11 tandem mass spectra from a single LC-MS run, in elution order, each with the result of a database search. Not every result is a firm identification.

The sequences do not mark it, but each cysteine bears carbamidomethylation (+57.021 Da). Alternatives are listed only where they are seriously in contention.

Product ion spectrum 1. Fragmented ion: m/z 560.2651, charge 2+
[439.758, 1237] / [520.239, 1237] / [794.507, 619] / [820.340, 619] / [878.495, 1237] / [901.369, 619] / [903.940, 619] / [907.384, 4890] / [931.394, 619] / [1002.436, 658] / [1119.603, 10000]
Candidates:
1. VLSGQDTEDR 90%
Molecular formula: C44H74N14O20 | Calculated mass: 1118.5204 Da | Explained intensity: 33% | Measured neutral mass: 1118.516 Da
Fragment ions: y8 907.38; y4 520.24; y9-18 1002.44; y7 820.34

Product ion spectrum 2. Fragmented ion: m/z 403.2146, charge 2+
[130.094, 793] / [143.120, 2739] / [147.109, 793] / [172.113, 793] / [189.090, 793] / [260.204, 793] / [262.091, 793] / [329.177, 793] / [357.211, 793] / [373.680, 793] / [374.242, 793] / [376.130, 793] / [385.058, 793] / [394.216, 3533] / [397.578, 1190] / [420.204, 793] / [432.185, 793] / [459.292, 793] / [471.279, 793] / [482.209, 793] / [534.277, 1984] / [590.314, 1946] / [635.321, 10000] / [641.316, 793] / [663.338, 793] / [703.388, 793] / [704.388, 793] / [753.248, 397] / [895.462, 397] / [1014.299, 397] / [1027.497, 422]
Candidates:
1. GITCNIK 90%
Molecular formula: C33H60N10O11S | Calculated mass: 804.4164 Da | Explained intensity: 62% | Measured neutral mass: 804.415 Da
Fragment ions: y5 635.32; precursor-18^2 394.22; a2 143.12; y4 534.28; y1 147.11; y2 260.20; TC internal 262.09; y3-17 357.21; y3 374.24; TCN internal 376.13; b4 432.19; b6-18 641.32

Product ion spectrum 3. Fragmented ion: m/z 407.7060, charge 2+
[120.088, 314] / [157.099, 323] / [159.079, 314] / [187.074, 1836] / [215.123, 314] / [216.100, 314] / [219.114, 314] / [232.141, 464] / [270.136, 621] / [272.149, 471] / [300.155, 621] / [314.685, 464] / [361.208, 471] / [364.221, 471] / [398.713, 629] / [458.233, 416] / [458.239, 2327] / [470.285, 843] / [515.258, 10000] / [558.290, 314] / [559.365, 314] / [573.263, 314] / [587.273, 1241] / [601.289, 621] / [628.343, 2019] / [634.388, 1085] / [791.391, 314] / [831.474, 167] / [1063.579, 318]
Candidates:
1. DALGPEGR 80%
Measured neutral mass: 813.397 Da
Fragment ions: y5 515.26; y4 458.24; y6 628.34; b2 187.07; b3 300.16; y2 232.14; a2 159.08

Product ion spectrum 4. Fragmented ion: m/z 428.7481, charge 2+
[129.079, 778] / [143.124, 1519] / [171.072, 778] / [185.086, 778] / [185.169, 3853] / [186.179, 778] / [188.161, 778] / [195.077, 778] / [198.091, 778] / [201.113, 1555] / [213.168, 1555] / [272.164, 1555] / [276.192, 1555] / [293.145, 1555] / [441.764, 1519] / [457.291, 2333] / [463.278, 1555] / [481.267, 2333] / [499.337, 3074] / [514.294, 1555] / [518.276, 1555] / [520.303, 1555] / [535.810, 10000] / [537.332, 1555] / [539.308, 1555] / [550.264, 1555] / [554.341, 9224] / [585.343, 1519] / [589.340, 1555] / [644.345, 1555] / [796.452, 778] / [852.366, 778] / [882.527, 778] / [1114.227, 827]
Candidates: no reliable match
Measured neutral mass: 855.482 Da

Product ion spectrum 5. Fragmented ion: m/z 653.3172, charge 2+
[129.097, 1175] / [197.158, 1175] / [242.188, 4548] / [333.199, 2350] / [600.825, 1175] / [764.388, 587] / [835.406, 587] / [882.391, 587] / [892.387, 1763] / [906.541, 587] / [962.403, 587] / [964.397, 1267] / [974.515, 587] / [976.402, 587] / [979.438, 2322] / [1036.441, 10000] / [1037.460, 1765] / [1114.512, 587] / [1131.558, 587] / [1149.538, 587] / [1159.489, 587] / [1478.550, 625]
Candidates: unknown
Measured neutral mass: 1304.620 Da

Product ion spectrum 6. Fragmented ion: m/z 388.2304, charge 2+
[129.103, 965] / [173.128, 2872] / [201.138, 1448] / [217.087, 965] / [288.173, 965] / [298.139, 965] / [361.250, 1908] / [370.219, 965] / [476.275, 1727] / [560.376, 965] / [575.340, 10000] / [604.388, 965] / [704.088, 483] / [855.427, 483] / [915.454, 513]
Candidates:
1. SLVDTLK 80%
Measured neutral mass: 774.446 Da
Fragment ions: y5 575.34; a2 173.13; y3 361.25; y4 476.28; y1-18 129.10; y5^2 288.17

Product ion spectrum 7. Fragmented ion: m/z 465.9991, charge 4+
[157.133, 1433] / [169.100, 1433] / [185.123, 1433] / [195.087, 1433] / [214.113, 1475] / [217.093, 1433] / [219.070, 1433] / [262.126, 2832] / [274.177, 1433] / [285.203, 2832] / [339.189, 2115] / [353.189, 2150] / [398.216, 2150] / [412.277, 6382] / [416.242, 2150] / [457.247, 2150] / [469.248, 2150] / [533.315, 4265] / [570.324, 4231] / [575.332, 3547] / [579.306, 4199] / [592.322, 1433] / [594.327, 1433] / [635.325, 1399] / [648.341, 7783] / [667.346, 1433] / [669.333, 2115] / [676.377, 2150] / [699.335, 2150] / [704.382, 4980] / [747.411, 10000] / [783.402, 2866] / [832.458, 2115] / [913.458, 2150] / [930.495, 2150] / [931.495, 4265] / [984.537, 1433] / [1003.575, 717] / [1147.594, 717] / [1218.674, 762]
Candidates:
1. GRVVYEAGVFNVTAGHGK 90%
Molecular formula: C83H129N25O24 | Calculated mass: 1859.9642 Da | Explained intensity: 45% | Measured neutral mass: 1859.967 Da
Fragment ions: b4 412.28; b6 704.38; b9 931.50; y12^2 579.31; b5 575.33; y8 783.40; a3 285.20; y4 398.22; b9-18^2 457.25; y5 469.25; a6 676.38; b9-18 913.46; y9 930.50; b8 832.46; GH internal 195.09; y13-17^2 635.33

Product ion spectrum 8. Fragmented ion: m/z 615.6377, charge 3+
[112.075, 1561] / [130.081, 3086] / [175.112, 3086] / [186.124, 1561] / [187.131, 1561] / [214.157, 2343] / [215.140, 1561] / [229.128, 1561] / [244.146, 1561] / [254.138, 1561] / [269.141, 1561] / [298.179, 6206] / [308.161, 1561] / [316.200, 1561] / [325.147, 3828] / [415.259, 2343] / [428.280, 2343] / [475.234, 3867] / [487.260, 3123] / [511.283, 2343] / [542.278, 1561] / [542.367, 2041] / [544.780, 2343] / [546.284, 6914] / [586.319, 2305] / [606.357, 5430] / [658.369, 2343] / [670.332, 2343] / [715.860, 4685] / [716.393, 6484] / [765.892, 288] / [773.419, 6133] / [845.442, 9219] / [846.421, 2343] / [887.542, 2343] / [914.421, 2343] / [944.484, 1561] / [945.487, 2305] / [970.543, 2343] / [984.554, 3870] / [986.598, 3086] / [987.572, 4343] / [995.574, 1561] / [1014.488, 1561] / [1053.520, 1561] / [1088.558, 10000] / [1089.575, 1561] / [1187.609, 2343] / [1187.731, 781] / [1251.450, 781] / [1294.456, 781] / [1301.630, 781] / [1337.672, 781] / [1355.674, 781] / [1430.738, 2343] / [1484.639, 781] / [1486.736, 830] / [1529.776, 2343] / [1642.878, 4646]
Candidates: none found
Measured neutral mass: 1843.891 Da

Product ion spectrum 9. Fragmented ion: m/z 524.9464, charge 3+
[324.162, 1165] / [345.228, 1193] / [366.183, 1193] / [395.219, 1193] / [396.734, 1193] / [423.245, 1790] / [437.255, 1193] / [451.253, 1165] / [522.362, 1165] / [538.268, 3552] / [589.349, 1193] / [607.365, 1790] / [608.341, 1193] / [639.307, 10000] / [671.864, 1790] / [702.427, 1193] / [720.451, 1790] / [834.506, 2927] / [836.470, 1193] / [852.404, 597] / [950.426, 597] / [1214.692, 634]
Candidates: no reliable match
Measured neutral mass: 1571.817 Da

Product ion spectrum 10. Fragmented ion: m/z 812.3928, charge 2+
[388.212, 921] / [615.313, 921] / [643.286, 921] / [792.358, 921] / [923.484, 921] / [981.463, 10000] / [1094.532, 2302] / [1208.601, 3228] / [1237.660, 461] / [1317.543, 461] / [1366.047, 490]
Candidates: no peptide assigned
Measured neutral mass: 1622.771 Da

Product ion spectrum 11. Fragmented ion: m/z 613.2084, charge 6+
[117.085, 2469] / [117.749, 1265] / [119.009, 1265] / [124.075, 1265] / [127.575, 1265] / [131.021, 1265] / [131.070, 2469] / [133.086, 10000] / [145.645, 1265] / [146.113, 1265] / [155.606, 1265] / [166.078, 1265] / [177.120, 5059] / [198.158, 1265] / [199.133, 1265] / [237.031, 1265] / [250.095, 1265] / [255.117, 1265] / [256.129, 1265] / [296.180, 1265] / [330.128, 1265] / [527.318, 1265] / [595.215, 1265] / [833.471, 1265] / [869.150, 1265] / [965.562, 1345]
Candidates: unknown
Measured neutral mass: 3673.207 Da

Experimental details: Proteins were digested with trypsin.